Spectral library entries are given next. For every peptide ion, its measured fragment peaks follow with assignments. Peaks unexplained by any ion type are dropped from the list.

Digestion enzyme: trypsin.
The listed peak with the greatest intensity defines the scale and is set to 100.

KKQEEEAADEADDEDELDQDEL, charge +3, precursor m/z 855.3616
129.101|100 <b2++>
132.100|15 <y1>
243.137|18 <y2-H2O>
245.076|17 <internal DE>
914.461|7 <b8>
1029.490|8 <b9>
1229.578|5 <b11>
1459.621|7 <b13>
1588.664|7 <b14>
1703.692|18 <b15>
1814.722|8 <b16-H2O>
1832.728|24 <b16>
1945.825|13 <b17>
2303.925|12 <b20>
Certainty: near certain

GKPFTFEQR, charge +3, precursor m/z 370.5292
120.081|100 <imm. F>
175.119|21 <y1>
303.175|29 <y2>
328.166|9 <internal PFT-H2O>
346.175|8 <internal PFT>
402.250|7 <a4>
414.210|13 <y6++>
430.244|7 <b4>
432.220|35 <y3>
579.288|26 <y4>
680.340|7 <y5>
Certainty: near certain

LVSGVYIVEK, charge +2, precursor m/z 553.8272
129.101|33 <y1-H2O>
136.076|13 <imm. Y>
185.165|100 <a2>
213.157|26 <b2>
258.144|5 <y2-H2O>
320.161|4 <internal GVY>
375.224|19 <y3>
407.193|22 <internal SGVY>
488.310|11 <y4>
591.353|4 <a6>
619.347|10 <b6>
651.371|19 <y5>
750.438|4 <y6>
807.463|13 <y7>
894.494|88 <y8>
993.560|11 <y9>
Certainty: near certain

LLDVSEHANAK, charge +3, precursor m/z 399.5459
110.071|100 <imm. H>
147.113|66 <y1>
201.123|25 <y2-NH3>
403.230|22 <y4>
540.289|22 <y5>
669.337|24 <y6>
756.367|78 <y7>
970.464|36 <y9>
Certainty: near certain